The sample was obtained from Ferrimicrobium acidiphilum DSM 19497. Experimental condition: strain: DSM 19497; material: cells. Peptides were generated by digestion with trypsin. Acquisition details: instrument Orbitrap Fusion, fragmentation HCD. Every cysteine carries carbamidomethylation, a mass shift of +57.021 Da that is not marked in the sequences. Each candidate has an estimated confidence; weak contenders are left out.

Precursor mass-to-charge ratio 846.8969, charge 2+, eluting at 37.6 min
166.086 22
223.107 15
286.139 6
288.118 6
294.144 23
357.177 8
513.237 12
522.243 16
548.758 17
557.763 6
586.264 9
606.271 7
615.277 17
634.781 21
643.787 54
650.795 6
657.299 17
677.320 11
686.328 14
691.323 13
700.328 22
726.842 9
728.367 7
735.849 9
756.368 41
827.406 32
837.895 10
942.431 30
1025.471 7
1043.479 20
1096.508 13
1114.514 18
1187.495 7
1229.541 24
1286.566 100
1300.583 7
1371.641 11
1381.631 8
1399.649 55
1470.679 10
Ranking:
1. GLHYDAVADTADGLAGF [0.99]
Mods: none; Precursor error: +0.1 ppm; Backbone bonds with an ion: 12 of 16; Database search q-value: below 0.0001; Protein match: Adenosylcobinamide-GDP ribazoletransferase (cobS, A0A0D8FVB5); Location: 73-89; Organism: Ferrimicrobium acidiphilum; Order not shown by the fragments: G1-D5
Fragment ions:
166.086 22 y1
223.107 15 y2
286.139 6 int. DAV
288.118 6 int. ADT
294.144 23 y3
357.177 8 int. DAVA
513.237 12 b10-H2O(2+)
522.243 16 b10(2+)
548.758 17 b11-H2O(2+)
557.763 6 b11(2+)
586.264 9 b5
606.271 7 b12-H2O(2+)
615.277 17 b12(2+)
634.781 21 b13-H2O(2+)
643.787 54 b13(2+)
650.795 6 unassigned
657.299 17 b6
677.320 11 unassigned
686.328 14 unassigned
691.323 13 b14-H2O(2+)
700.328 22 b14(2+)
726.842 9 b15-H2O(2+)
728.367 7 unassigned
735.849 9 b15(2+)
756.368 41 b7
827.406 32 b8
837.895 10 parent-H2O(2+)
942.431 30 b9
1025.471 7 b10-H2O
1043.479 20 b10
1096.508 13 b11-H2O
1114.514 18 b11
1187.495 7 unassigned
1229.541 24 b12
1286.566 100 b13
1300.583 7 unassigned
1371.641 11 unassigned
1381.631 8 b14-H2O
1399.649 55 b14
1470.679 10 b15